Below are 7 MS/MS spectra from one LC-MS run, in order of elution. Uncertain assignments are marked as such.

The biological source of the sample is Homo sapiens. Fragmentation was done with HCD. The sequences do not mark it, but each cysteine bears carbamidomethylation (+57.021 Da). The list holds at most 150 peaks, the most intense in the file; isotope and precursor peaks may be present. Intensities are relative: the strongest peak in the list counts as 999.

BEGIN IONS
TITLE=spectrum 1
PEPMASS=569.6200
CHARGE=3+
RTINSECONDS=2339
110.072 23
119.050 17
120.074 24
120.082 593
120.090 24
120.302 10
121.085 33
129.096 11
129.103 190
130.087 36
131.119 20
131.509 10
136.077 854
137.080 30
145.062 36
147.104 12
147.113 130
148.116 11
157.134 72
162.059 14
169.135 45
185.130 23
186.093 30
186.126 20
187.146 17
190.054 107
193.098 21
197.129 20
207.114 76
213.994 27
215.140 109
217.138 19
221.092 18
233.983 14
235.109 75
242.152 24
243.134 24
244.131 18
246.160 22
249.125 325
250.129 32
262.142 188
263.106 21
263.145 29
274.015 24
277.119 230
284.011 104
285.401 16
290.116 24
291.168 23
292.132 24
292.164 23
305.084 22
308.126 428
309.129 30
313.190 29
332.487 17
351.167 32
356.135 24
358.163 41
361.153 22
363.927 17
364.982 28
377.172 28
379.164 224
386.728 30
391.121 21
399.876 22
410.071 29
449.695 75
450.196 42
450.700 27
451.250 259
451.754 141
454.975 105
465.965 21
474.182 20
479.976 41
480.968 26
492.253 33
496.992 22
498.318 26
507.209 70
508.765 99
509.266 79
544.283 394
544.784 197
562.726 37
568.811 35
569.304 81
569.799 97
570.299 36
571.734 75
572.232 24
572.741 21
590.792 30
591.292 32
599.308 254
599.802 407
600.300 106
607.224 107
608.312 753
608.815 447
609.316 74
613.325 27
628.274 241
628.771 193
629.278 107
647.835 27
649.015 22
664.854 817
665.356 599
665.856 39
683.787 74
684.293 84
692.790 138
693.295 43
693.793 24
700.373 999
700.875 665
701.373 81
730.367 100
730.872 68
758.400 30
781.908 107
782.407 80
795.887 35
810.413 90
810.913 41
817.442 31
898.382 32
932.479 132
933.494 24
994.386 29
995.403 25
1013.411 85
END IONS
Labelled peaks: 386.728: y6++, 451.250: y7++, 508.765: y8++, 544.283: y9++, 608.312: y10++, 664.854: y11++, 700.373: y12++, 781.908: y13++, 810.413: y14++, 145.062: b2+, 308.126: b3+, 379.164: b4+, 492.253: b5+, 498.318: y4-NH3+, 599.308: y10-H2O++, 599.802: y10-NH3++, 290.116: b3-H2O+, 361.153: b4-H2O+, 157.134: int AI-CO, 185.130: int AI, 207.114: int YA-CO, 235.109: int YA, 242.152: int IQ, 292.132: int GYA, 313.190: int AIQ, 136.077: imm Y, 137.080: imm Y isotope, 309.129: b3+ isotope, 451.754: y7++ isotope, 509.266: y8++ isotope, 544.784: y9++ isotope, 600.300: y10-NH3++ isotope, 608.815: y10++ isotope, 609.316: y10++ 2nd isotope, 665.356: y11++ isotope, 665.856: y11++ 2nd isotope, 700.875: y12++ isotope, 701.373: y12++ 2nd isotope, 782.407: y13++ isotope, 810.913: y14++ isotope
Possible peptides:
  SGYAIQADEEQLRVQ - 80%

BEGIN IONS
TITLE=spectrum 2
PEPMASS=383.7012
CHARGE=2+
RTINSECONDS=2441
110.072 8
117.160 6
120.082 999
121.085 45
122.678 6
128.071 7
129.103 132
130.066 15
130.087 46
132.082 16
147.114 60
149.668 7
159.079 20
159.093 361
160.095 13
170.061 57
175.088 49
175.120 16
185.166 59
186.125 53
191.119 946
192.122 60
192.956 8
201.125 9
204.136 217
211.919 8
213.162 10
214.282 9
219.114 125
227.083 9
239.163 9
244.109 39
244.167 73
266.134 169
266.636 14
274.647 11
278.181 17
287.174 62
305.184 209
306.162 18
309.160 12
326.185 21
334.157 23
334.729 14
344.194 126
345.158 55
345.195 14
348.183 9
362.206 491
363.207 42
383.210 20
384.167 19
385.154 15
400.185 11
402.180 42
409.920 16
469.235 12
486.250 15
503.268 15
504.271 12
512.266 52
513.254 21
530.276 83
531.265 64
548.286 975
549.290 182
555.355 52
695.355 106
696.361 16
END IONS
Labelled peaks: 147.114: y1+, 204.136: y2+, 305.184: y3+, 362.206: y4+, 548.286: y5+, 274.647: y5++, 695.355: y6+, 348.183: y6++, 219.114: b2+, 129.103: y1-H2O+, 130.087: y1-NH3+, 186.125: y2-H2O+, 287.174: y3-H2O+, 344.194: y4-H2O+, 530.276: y5-H2O+, 531.265: y5-NH3+, 266.134: y5-NH3++, 191.119: a2+, 159.079: int GT, 244.109: int WG, 306.162: int FW-CO, 334.157: int FW, 345.158: int WGT, 402.180: int WGTG, 120.082: imm F, 159.093: imm W, 121.085: imm F isotope, 160.095: imm W isotope, 192.122: a2+ isotope, 266.636: y5-NH3++ isotope, 345.195: y4-H2O+ isotope, 363.207: y4+ isotope, 549.290: y5+ isotope, 696.361: y6+ isotope
Possible peptides:
  AFWGTGK - 99%
Modifications: none | Share of listed intensity explained: 89% | Backbone bonds with an ion: 6 of 6 | Protein match: Nucleoporin p54 (NUP54, Q7Z3B4) | Residues: 146-152 | Taxon: Homo sapiens | Stretches of unproven order: none

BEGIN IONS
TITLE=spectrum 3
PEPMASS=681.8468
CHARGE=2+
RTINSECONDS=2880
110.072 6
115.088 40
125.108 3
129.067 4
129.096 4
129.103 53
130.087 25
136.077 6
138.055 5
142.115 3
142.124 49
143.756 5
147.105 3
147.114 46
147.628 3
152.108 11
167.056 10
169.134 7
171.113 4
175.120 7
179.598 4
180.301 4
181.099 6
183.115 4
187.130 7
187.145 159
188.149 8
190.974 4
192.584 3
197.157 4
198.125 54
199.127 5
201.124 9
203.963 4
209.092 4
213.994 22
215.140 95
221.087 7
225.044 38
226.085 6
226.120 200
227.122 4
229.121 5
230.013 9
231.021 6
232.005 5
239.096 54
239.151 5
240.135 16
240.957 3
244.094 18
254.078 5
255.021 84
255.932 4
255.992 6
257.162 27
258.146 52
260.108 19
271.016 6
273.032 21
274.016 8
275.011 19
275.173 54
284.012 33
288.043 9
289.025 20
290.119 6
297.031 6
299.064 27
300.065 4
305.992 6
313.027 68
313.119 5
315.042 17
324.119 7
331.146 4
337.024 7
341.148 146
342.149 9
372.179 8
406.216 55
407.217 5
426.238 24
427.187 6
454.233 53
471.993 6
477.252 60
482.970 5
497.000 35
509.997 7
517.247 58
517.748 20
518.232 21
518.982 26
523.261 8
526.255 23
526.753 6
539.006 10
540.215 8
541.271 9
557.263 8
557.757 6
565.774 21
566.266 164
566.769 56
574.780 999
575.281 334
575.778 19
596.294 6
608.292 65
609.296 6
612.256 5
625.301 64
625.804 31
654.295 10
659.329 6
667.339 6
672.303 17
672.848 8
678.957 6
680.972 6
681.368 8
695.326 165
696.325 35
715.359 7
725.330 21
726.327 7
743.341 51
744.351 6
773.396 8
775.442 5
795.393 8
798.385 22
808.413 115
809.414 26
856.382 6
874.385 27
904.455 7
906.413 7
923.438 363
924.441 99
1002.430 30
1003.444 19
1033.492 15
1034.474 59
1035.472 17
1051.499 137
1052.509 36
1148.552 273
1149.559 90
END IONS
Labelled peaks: 147.114: y1+, 275.173: y2+, 406.216: y3+, 477.252: y4+, 608.292: y5+, 695.326: y6+, 808.413: y7+, 923.438: y8+, 1051.499: y9+, 526.255: y9++, 1148.552: y10+, 574.780: y10++, 625.301: y11++, 215.140: b2+, 129.103: y1-H2O+, 130.087: y1-NH3+, 257.162: y2-H2O+, 258.146: y2-NH3+, 906.413: y8-NH3+, 1033.492: y9-H2O+, 1034.474: y9-NH3+, 517.247: y9-H2O++, 565.774: y10-H2O++, 566.266: y10-NH3++, 187.145: a2+, 183.115: int LS-H2O, 198.125: int PQ-CO, 201.124: int LS, 226.120: int PQ, 229.121: int DL, 244.094: int QD, 260.108: int MQ, 290.119: int SMA, 331.146: int AMQ, 341.148: int PQD, 454.233: int PQDL, 672.303: int PQDLSM, 188.149: a2+ isotope, 199.127: int PQ-CO isotope, 227.122: int PQ isotope, 342.149: int PQD isotope, 407.217: y3+ isotope, 517.748: y9-H2O++ isotope, 526.753: y9++ isotope, 566.769: y10-NH3++ isotope, 575.281: y10++ isotope, 575.778: y10++ 2nd isotope, 609.296: y5+ isotope, 625.804: y11++ isotope, 696.325: y6+ isotope, 809.414: y7+ isotope, 924.441: y8+ isotope, 1035.472: y9-NH3+ isotope, 1052.509: y9+ isotope, 1149.559: y10+ isotope
Possible peptides:
  ITPQDLSMAMQK - 99%
Modifications: none | Share of listed intensity explained: 79% | Backbone bonds with an ion: 11 of 11 | Protein match: Nucleoporin p58/p45 (NUP58, Q9BVL2) | Residues: 380-391 | Taxon: Homo sapiens | Stretches of unproven order: none

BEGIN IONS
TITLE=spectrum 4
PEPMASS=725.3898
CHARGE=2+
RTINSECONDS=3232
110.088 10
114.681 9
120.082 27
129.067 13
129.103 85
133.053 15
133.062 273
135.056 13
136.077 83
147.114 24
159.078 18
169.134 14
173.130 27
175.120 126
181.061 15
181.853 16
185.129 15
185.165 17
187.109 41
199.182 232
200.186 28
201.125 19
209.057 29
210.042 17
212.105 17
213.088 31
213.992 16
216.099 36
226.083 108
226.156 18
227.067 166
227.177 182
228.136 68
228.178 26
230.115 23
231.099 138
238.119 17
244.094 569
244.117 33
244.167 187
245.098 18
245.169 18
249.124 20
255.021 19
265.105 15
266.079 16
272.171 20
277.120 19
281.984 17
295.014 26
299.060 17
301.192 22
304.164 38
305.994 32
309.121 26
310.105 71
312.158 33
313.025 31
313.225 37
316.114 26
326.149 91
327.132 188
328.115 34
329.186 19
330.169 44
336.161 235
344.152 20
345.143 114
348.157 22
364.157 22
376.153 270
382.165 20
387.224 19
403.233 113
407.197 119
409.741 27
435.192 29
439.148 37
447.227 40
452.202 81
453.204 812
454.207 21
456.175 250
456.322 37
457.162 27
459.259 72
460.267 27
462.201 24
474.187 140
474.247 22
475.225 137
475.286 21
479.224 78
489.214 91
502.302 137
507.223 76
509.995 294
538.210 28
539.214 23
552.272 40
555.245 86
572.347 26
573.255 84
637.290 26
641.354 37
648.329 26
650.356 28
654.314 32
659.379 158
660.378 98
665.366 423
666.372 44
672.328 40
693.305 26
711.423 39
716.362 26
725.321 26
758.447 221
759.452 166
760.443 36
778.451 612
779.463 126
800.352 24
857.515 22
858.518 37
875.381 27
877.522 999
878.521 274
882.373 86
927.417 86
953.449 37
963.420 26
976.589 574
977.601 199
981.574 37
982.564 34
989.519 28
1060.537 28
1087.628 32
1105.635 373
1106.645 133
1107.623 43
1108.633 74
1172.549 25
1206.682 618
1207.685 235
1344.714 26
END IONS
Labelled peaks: 175.120: y1+, 304.164: y2+, 403.233: y3+, 502.302: y4+, 665.366: y5+, 778.451: y6+, 877.522: y7+, 976.589: y8+, 1105.635: y9+, 1206.682: y10+, 244.094: b2+, 345.143: b3+, 474.187: b4+, 573.255: b5+, 672.328: b6+, 760.443: y6-H2O+, 1087.628: y9-H2O+, 226.083: b2-H2O+, 227.067: b2-NH3+, 327.132: b3-H2O+, 328.115: b3-NH3+, 456.175: b4-H2O+, 457.162: b4-NH3+, 555.245: b5-H2O+, 654.314: b6-H2O+, 216.099: a2+, 212.105: int QT-H2O, 213.088: int TE-H2O, 230.115: int QT, 231.099: int TE, 312.158: int TEV-H2O, 330.169: int TEV, 136.077: imm Y, 245.098: b2+ isotope, 666.372: y5+ isotope, 878.521: y7+ isotope, 977.601: y8+ isotope, 1106.645: y9+ isotope, 1207.685: y10+ isotope
Possible peptides:
  DQTEVVIYVVER - 99%
Modifications: none | Share of listed intensity explained: 53% | Backbone bonds with an ion: 10 of 11 | Protein match: Nucleoporin p54 (NUP54, Q7Z3B4) | Residues: 236-247 | Taxon: Homo sapiens | Stretches of unproven order: D1-Q2

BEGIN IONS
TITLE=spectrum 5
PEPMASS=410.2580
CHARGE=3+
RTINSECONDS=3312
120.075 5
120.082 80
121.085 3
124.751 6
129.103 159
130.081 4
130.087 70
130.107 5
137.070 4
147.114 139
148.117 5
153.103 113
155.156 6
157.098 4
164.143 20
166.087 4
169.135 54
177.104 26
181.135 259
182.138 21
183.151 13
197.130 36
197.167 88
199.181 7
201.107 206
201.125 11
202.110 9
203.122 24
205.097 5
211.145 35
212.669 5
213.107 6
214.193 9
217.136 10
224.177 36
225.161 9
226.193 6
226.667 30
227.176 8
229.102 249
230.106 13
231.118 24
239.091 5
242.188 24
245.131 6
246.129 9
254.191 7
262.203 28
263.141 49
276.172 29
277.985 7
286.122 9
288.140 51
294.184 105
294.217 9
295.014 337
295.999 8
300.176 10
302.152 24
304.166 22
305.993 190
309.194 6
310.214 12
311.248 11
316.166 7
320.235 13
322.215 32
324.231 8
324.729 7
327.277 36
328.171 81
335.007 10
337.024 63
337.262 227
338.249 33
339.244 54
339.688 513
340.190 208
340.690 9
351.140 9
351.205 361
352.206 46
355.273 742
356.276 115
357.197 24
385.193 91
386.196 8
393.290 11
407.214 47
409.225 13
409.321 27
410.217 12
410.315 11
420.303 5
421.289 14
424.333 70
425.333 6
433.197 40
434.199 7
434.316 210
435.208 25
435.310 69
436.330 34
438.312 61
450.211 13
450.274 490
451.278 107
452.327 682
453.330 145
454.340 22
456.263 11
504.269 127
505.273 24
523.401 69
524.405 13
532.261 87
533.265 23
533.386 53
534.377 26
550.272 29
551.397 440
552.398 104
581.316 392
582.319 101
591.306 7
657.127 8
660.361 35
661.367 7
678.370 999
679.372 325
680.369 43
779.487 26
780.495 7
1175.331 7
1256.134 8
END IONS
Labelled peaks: 147.114: y1+, 294.184: y2+, 351.205: y3+, 450.274: y4+, 581.316: y5+, 678.370: y6+, 339.688: y6++, 242.188: b2+, 355.273: b3+, 452.327: b4+, 226.667: b4++, 551.397: b5+, 324.729: b6++, 779.487: b7+, 129.103: y1-H2O+, 130.087: y1-NH3+, 276.172: y2-H2O+, 224.177: b2-H2O+, 225.161: b2-NH3+, 337.262: b3-H2O+, 338.249: b3-NH3+, 169.135: b3-H2O++, 434.316: b4-H2O+, 533.386: b5-H2O+, 214.193: a2+, 327.277: a3+, 424.333: a4+, 523.401: a5+, 157.098: int VG, 177.104: int GF-CO, 183.151: int IP-CO, 197.130: int PV, 199.181: int LI-CO, 201.107: int PM-CO, 203.122: int MV-CO, 205.097: int GF, 211.145: int IP, 227.176: int LI, 229.102: int PM, 231.118: int MV, 288.140: int MVG, 304.166: int VGF, 310.214: int IPV, 324.231: int LIP, 328.171: int VPM, 385.193: int PMVG, 435.208: int MVGF, 532.261: int PMVGF, 120.082: imm F, 121.085: imm F isotope, 130.107: y1-H2O+ isotope, 148.117: y1+ isotope, 202.110: int PM-CO isotope, 230.106: int PM isotope, 340.190: y6++ isotope, 340.690: y6++ 2nd isotope, 352.206: y3+ isotope, 356.276: b3+ isotope, 386.196: int PMVG isotope, 425.333: a4+ isotope, 451.278: y4+ isotope, 453.330: b4+ isotope, 524.405: a5+ isotope, 533.265: int PMVGF isotope, 552.398: b5+ isotope, 582.319: y5+ isotope, 679.372: y6+ isotope, 680.369: y6+ 2nd isotope, 780.495: b7+ isotope
Possible peptides:
  KLIPVPMVGFK - 99%
Modifications: none | Share of listed intensity explained: 79% | Backbone bonds with an ion: 9 of 10 | Protein match: Nucleoporin p54 (NUP54, Q7Z3B4) | Residues: 321-331 | Taxon: Homo sapiens | Stretches of unproven order: K1-L2

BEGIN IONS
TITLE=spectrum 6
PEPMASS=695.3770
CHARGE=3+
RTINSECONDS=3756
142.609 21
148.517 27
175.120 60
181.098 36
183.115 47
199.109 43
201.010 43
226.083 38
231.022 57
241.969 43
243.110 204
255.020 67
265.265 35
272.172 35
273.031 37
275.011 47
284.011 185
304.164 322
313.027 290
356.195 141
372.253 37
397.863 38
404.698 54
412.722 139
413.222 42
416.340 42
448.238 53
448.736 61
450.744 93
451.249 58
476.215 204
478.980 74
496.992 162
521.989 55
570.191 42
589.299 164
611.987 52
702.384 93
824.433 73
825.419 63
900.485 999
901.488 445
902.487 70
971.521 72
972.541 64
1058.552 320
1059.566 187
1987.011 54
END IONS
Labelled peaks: 175.120: y1+, 304.164: y2+, 476.215: y4+, 589.299: y5+, 702.384: y6+, 900.485: y8+, 450.744: y8++, 971.521: y9+, 1058.552: y10+, 243.110: b2+, 356.195: b3+, 226.083: b2-NH3+, 824.433: b8-H2O+, 825.419: b8-NH3+, 181.098: int PT-H2O, 199.109: int PT, 451.249: y8++ isotope, 901.488: y8+ isotope, 902.487: y8+ 2nd isotope
Possible peptides:
  NQLINTASALSAPTLLGDER - 99%
Modifications: none | Share of listed intensity explained: 63% | Backbone bonds with an ion: 10 of 19 | Protein match: Nucleoporin p54 (NUP54, Q7Z3B4) | Residues: 115-134 | Taxon: Homo sapiens | Stretches of unproven order: N1-Q2, I4-L10, P13-T14, G17-D18

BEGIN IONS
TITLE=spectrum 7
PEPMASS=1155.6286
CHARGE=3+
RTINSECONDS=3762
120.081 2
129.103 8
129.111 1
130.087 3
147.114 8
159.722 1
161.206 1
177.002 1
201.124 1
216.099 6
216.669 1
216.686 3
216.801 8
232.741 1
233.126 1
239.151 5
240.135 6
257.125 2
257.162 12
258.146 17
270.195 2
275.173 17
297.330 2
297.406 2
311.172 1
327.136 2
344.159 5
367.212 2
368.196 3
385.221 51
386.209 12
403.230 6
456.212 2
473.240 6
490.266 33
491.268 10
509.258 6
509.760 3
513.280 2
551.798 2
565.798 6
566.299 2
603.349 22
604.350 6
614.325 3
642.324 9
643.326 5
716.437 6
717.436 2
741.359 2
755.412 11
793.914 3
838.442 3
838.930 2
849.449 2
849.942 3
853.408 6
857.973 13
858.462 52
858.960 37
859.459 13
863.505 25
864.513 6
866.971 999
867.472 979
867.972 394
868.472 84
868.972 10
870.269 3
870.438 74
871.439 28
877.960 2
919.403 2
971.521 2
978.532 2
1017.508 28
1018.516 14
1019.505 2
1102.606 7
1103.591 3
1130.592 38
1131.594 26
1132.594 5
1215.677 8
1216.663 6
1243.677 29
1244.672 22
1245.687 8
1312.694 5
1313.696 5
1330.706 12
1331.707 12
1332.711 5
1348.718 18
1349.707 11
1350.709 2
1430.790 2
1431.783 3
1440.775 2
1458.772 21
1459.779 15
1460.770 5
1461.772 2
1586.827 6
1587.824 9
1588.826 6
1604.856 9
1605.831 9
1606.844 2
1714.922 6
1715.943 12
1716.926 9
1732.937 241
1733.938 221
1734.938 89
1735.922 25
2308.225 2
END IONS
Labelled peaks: 147.114: y1+, 275.173: y2+, 403.230: y3+, 490.266: y4+, 603.349: y5+, 716.437: y6+, 863.505: y7+, 978.532: y8+, 1348.718: y11+, 1732.937: y14+, 866.971: y14++, 1431.783: b23++, 129.103: y1-H2O+, 130.087: y1-NH3+, 257.162: y2-H2O+, 258.146: y2-NH3+, 385.221: y3-H2O+, 386.209: y3-NH3+, 473.240: y4-NH3+, 1330.706: y11-H2O+, 1331.707: y11-NH3+, 1714.922: y14-H2O+, 858.462: y14-NH3++, 1102.606: b9-H2O+, 1103.591: b9-NH3+, 1715.943: b14-NH3+, 201.124: int LS, 216.099: int SQ, 257.125: int QQ, 270.195: int RL, 344.159: int SQQ, 513.280: int RLDQ, 120.081: imm F, 491.268: y4+ isotope, 604.350: y5+ isotope, 717.436: y6+ isotope, 858.960: y14-NH3++ isotope, 859.459: y14-NH3++ 2nd isotope, 864.513: y7+ isotope, 867.472: y14++ isotope, 867.972: y14++ 2nd isotope, 868.472: y14++ 3rd isotope, 1332.711: y11-NH3+ isotope, 1733.938: y14+ isotope, 1734.938: y14+ 2nd isotope
Possible peptides:
  (ac)-SLHREVEKVKLDQKRLDQELDFILSQQK - 60%